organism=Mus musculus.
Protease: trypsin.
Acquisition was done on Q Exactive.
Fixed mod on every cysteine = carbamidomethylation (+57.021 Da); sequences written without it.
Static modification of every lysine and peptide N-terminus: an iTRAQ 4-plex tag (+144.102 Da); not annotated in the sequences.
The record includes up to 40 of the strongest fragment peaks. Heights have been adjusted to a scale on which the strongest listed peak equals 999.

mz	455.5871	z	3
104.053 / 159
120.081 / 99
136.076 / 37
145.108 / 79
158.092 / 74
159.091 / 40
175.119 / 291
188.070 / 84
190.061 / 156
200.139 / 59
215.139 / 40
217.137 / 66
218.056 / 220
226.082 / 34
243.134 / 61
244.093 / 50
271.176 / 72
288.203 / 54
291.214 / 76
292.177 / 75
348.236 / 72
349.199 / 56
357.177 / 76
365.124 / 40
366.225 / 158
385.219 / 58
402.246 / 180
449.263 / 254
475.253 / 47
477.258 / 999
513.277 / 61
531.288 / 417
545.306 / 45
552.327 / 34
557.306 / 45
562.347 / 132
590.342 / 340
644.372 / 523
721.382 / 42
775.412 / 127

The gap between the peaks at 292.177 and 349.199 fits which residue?
The gap amounts to 57.022; the matching residue is glycine (G) at residue mass 57.021.

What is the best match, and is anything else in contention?
#1 FGQIMIENLR - confident

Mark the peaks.
104.053 = immonium M, 120.081 = immonium F, 145.108 = cleaved tag, 158.092 = y1-NH3+, 175.119 = y1+, 215.139 = internal IE-CO, 226.082 = internal EN-H2O, 243.134 = internal IE, 244.093 = internal EN, 271.176 = y2-NH3+, 288.203 = y2+, 292.177 = b1+, 349.199 = b2+, 357.177 = internal IEN, 385.219 = y3-NH3+, 402.246 = y3+, 449.263 = a3+, 477.258 = b3+, 513.277 = y4-H2O+, 531.288 = y4+, 562.347 = a4+, 590.342 = b4+, 644.372 = y5+, 721.382 = b5+, 775.412 = y6+

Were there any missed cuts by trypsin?
Count: 0.